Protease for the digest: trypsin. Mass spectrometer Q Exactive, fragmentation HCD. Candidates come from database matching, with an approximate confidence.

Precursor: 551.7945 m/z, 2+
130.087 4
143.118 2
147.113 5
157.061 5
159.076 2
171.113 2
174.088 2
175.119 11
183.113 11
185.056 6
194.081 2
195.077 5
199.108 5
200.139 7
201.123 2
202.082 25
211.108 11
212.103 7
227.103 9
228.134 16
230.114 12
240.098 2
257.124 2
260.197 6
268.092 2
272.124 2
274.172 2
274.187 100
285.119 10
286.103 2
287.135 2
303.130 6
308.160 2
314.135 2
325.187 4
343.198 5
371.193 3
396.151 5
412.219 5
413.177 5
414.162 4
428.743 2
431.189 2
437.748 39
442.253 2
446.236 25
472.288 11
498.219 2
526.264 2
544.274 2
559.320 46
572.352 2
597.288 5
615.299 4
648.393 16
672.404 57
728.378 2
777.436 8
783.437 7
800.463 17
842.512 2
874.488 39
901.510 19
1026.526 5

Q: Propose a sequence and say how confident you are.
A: SNTQLIGDVR
Est. probability: 0.99
Other possibilities: none close

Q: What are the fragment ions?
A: 175.119 [y1], 274.187 [y2], 446.236 [y4], 559.320 [y5], 672.404 [y6], 800.463 [y7], 901.510 [y8], 202.082 [b2], 303.130 [b3], 431.189 [b4], 544.274 [b5], 783.437 [y7-NH3], 442.253 [y8-H2O^2+], 185.056 [b2-NH3], 285.119 [b3-H2O], 286.103 [b3-NH3], 413.177 [b4-H2O], 414.162 [b4-NH3], 526.264 [b5-H2O], 174.088 [a2], 143.118 [int IG-CO], 171.113 [int IG], 212.103 [int TQ-H2O], 230.114 [int TQ], 272.124 [int GDV], 325.187 [int TQL-H2O], 343.198 [int TQL]